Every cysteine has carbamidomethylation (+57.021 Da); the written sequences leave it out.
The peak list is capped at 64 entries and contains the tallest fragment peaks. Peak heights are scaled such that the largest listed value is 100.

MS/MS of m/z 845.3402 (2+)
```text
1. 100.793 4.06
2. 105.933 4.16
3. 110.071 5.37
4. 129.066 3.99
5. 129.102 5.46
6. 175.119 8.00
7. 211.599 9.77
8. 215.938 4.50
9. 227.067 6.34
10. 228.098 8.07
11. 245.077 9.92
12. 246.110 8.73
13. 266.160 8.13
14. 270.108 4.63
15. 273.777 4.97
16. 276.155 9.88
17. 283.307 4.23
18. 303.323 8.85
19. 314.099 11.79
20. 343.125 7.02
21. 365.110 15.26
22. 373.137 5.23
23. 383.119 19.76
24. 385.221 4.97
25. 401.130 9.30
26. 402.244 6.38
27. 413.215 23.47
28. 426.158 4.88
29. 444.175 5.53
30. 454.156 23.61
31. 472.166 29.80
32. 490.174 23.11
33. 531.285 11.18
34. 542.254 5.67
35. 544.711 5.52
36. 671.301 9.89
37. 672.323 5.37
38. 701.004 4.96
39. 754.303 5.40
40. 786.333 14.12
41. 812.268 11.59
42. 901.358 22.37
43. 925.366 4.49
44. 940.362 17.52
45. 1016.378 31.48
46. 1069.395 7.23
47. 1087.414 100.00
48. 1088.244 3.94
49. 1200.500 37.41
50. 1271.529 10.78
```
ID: EDSSAIADDDEEHKE 99%
PTMs: none
Elemental formula: C66H100N18O34
Calculated monoisotopic mass: 1688.6649 Da
Cleavages seen: 11 of 14
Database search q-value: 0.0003
Measured neutral mass: 1688.666 Da
Order not shown by the fragments: E1-D2, K14-E15
Ion assignments: 110.071 H immonium, 227.067 b_2-H2O, 228.098 SSA-H2O internal, 245.077 b_2, 246.110 SSA internal, 266.160 HK internal, 276.155 y_2, 314.099 b_3-H2O, 401.130 b_4-H2O, 413.215 y_3, 472.166 b_5-H2O, 490.174 b_5, 542.254 y_4, 671.301 y_5, 786.333 y_6, 901.358 y_7, 1016.378 y_8, 1069.395 y_9-H2O, 1087.414 y_9, 1200.500 y_10, 1271.529 y_11

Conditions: Proteins were digested with trypsin. Ion dissociation was performed by HCD.